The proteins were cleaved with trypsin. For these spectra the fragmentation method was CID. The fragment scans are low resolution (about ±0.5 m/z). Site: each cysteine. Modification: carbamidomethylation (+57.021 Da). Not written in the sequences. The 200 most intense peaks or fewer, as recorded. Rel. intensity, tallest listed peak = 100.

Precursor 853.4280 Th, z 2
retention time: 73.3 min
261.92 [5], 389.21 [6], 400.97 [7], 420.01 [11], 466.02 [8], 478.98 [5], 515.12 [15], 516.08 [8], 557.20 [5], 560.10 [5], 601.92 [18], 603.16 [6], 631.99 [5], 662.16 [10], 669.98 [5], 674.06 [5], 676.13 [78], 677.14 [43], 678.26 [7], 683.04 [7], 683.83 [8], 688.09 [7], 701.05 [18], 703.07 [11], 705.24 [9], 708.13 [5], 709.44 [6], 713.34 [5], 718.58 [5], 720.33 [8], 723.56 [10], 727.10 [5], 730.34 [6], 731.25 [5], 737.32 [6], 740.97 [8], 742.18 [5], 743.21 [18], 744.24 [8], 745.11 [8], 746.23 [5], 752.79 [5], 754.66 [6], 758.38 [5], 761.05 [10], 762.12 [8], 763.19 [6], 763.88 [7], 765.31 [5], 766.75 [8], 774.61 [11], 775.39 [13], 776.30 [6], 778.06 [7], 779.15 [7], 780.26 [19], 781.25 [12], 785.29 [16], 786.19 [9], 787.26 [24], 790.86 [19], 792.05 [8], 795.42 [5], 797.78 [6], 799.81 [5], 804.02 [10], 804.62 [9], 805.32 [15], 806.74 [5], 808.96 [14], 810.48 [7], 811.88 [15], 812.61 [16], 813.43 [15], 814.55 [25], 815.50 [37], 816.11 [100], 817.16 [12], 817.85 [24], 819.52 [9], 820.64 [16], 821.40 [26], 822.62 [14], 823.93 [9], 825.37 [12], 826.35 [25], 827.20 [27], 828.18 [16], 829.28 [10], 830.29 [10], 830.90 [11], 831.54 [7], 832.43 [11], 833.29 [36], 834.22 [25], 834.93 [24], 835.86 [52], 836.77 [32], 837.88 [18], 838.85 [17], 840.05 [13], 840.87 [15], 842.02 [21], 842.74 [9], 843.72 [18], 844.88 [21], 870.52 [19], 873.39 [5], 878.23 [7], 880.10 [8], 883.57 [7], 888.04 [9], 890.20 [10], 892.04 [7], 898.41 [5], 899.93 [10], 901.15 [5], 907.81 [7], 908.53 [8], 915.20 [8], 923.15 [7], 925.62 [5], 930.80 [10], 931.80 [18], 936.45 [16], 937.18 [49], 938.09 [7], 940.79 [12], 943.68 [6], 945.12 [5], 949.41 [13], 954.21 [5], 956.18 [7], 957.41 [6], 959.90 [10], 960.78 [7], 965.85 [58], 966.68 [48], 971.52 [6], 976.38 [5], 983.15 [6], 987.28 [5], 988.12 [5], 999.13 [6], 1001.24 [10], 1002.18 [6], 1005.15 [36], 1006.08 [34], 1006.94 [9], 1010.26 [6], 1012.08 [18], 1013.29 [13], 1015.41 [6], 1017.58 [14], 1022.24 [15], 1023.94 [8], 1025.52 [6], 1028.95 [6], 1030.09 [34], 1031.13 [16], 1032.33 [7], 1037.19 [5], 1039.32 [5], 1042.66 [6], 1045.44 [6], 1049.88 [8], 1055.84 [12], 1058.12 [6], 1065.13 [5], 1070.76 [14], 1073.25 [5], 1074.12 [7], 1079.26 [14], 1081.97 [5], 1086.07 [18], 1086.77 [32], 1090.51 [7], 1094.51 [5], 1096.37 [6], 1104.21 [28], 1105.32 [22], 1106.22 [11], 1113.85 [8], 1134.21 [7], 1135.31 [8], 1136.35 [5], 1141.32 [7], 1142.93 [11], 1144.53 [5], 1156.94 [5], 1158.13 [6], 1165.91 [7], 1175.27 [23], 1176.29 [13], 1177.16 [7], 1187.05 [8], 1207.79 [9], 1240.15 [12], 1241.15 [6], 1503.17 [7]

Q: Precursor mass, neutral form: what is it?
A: Computed: 1704.841 Da. Method: (m/z − 1.00728) × 2.

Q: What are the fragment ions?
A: {"466.02": "y4", "676.13": "y6 +PI", "890.20": "y8 +DV", "1005.15": "y9 +D", "1104.21": "y10 +V", "1175.27": "y11 +A", "601.92": "b6", "701.05": "b7 +V", "816.11": "b8 +D", "1030.09": "b10 +DV", "1240.15": "b12 +PI", "987.28": "y9-H2O", "683.04": "b7-H2O", "677.14": "y6 iso1", "817.16": "b8 iso1", "1031.13": "b10 iso1", "1105.32": "y10 iso1", "1176.29": "y11 iso1", "1241.15": "b12 iso1"}

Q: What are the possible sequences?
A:
1) GCLSLAVDDVPIFDGK	99%

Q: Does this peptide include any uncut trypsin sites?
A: No, none.

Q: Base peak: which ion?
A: m/z 816.11, ion b8, the first 8 residues (GCLSLAVD), charge 1+.

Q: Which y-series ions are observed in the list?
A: y4, y6, y8, y9, y10 and y11.

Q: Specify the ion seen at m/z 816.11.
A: Identity of m/z 816.11: b8 - the first 8 residues (GCLSLAVD), charge 1+.